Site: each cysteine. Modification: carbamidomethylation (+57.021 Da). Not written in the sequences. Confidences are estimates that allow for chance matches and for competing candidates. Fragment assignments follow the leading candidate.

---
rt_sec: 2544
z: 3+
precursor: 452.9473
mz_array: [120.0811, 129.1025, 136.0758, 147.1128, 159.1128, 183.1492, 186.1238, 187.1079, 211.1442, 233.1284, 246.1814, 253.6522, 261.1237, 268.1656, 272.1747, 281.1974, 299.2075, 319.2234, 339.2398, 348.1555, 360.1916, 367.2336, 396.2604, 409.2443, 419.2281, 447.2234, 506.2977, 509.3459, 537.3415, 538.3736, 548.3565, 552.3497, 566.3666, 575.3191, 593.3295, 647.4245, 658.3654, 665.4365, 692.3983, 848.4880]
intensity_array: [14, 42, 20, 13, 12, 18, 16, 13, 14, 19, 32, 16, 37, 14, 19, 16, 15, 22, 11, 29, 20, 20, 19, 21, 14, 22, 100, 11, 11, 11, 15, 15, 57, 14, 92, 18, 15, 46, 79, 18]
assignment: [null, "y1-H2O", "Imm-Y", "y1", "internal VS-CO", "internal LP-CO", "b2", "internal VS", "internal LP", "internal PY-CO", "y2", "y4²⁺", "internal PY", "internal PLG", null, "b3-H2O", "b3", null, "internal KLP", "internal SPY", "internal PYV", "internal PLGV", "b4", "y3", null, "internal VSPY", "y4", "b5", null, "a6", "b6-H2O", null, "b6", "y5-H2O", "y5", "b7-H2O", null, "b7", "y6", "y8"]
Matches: {"GKLPLGVVSPYVK": "99%"}
Mods: none
Elemental formula: C65H109N15O16
Calculated mass: 1355.8177 Da
Precursor error: +1.8 ppm
Intensity explained: 89%
Cleavages seen: 11 of 12
Protein match: Stabilizer of axonemal microtubules 4 (SAXO4, Q7Z5V6)
Location: 3-15
Taxon: Homo sapiens
Measured neutral mass: 1355.820 Da
Order taken from the database: G1-K2

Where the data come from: Source organism: Homo sapiens. Frag. method: HCD.